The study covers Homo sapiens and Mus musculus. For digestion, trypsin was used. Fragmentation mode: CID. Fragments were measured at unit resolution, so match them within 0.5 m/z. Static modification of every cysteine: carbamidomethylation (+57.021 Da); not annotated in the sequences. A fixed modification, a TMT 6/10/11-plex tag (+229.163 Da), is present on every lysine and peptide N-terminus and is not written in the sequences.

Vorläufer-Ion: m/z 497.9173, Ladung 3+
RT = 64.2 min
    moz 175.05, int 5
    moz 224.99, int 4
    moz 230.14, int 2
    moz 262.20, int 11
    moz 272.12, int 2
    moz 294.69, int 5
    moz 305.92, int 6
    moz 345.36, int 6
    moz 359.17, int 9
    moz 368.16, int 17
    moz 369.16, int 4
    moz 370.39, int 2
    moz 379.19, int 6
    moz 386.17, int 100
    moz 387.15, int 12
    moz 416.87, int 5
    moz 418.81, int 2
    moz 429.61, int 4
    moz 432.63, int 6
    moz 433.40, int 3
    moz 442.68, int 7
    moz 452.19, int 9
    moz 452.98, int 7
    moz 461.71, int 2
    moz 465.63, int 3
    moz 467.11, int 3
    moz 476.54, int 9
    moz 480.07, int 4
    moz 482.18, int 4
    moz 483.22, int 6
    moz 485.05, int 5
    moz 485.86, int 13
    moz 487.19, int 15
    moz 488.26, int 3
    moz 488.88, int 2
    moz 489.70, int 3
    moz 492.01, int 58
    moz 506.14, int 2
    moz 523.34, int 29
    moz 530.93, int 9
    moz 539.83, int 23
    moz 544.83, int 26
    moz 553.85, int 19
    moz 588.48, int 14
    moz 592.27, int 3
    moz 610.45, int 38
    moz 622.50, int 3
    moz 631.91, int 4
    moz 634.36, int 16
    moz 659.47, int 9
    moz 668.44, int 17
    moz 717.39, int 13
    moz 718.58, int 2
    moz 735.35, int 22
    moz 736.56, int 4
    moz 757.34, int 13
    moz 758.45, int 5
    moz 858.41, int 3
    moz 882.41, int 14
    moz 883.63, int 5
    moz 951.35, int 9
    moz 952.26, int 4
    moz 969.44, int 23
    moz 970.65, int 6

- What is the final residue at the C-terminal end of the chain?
  R, arginine.

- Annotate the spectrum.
  - 175.05: y1
- 262.20: y4^2
- 272.12: y2-NH3
- 368.16: y3-H2O or b4^2
- 379.19: y6^2
- 386.17: y3
- 387.15: y3+i
- 429.61: y7^2
- 487.19: b2
- 488.26: b2+i
- 492.01: precursor-H2O^3
- 523.34: y4
- 544.83: b7-H2O^2
- 553.85: b7^2
- 592.27: y5-H2O
- 610.45: y5
- 634.36: b3
- 659.47: b9^2
- 717.39: b4-H2O
- 718.58: b4-H2O+i
- 735.35: b4
- 757.34: y6
- 758.45: y6+i
- 858.41: y7
- 882.41: b5
- 969.44: b6

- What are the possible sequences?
  1. PCFTFSHPNR [99%]

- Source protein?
  Protein arginine N-methyltransferase 5 (PRMT5, O14744, Homo sapiens), residues 517 to 526 (other genes whose proteins hold it: 1).

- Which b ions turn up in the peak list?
  b2, b3, b4, b5, b6, b7 and b9.

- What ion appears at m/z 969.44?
  The peak at m/z 969.44 is b6: the first 6 residues (PCFTFS), charge 1+.

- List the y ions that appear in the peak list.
  y1, y3, y4, y5, y6 and y7.